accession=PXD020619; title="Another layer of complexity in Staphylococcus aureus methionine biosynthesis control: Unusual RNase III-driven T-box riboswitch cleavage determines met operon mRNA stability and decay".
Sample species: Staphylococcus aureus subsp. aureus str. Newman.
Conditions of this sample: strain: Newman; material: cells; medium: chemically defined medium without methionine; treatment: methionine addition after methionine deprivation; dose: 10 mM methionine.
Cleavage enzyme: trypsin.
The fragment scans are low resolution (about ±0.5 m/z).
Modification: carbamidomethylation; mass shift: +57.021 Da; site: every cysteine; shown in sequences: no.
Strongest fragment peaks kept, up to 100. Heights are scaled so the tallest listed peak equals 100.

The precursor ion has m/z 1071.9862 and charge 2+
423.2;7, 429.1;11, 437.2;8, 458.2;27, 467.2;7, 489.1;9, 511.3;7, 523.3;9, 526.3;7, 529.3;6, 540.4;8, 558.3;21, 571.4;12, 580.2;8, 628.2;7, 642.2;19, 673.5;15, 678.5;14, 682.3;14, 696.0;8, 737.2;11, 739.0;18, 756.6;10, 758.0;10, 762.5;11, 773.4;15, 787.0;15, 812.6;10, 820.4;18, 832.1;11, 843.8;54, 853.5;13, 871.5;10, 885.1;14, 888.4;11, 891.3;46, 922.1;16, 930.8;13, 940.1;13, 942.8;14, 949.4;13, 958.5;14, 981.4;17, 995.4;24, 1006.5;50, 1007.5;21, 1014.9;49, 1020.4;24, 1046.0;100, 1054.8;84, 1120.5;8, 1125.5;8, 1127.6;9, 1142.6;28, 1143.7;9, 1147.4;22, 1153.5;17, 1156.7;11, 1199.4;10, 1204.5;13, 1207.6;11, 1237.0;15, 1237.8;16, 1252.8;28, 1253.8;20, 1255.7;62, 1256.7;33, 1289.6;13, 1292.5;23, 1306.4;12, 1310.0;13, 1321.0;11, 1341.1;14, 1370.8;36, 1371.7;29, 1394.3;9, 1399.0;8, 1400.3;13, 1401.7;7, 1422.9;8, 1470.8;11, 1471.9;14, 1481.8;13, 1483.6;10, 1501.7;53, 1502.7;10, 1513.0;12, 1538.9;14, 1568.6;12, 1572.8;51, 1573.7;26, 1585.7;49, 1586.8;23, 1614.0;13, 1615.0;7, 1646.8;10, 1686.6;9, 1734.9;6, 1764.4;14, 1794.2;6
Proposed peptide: DINDIAMDLK[Label:13C(6)15N(2)]DAFDENCK[Label:13C(6)15N(2)], probability 99%
Precursor mass error: -0.1 ppm; Explained intensity: 48%; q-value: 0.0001; Protein match: Bacilliredoxin SAV1428 (SAV1428, Q99U60); Location: 128-145; Protein's organism: Staphylococcus aureus; Observed mass: 2141.958 Da; Order not shown by the fragments: I2-D4, N16-K18
Peak assignments:
- 429.1: y3
- 458.2: b4
- 540.4: y4-H2O
- 558.3: y4
- 571.4: b5
- 628.2: y10 2+
- 642.2: b6
- 673.5: y5
- 773.4: b7
- 787.0: y13 2+
- 820.4: y6
- 843.8: y14 2+
- 871.5: b8-NH3
- 888.4: b8
- 891.3: y7
- 1006.5: y8
- 1007.5: y8 isotope
- 1014.9: y17 2+
- 1125.5: y9-NH3
- 1142.6: y9
- 1143.7: y9 isotope
- 1252.8: b11
- 1253.8: b11 isotope
- 1255.7: y10
- 1256.7: y10 isotope
- 1370.8: y11
- 1371.7: y11 isotope
- 1470.8: b13
- 1501.7: y12
- 1502.7: y12 isotope
- 1572.8: y13
- 1573.7: y13 isotope
- 1585.7: b14
- 1586.8: b14 isotope